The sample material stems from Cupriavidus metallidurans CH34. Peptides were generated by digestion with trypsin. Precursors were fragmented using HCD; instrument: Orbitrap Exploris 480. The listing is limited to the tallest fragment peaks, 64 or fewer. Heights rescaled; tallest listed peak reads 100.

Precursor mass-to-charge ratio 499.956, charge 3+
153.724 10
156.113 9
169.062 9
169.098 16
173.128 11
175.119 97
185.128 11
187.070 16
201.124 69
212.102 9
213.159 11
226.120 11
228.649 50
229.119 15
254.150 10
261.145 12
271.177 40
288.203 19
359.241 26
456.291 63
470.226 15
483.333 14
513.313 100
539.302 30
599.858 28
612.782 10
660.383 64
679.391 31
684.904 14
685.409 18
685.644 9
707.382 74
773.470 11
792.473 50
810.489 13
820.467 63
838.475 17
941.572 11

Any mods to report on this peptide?
None.

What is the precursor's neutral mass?
A neutral mass of 1496.846 Da follows from (m/z − 1.00728) × 3.

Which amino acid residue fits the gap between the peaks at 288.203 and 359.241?
The gap comes to 71.038. The residue that fits is alanine (A), residue mass 71.037.

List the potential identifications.
EGLTRPALFGPALR (0.99)

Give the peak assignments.
169.062 is b2-18, 169.098 is PA internal, 175.119 is y1, 185.128 is AL internal, 187.070 is b2, 226.120 is GPA internal, 228.649 is y4^2, 271.177 is y2-17, 288.203 is y2, 359.241 is y3, 456.291 is y4, 513.313 is y5, 539.302 is b5-18, 599.858 is y11^2, 660.383 is y6, 684.904 is y13^2, 685.409 is y13^2 M+1, 707.382 is b7-18, 773.470 is y7, 820.467 is b8-18, 838.475 is b8

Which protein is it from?
Glycolate oxidase iron-sulfur subunit (glcF, Q1LJ74), residues 126 to 139.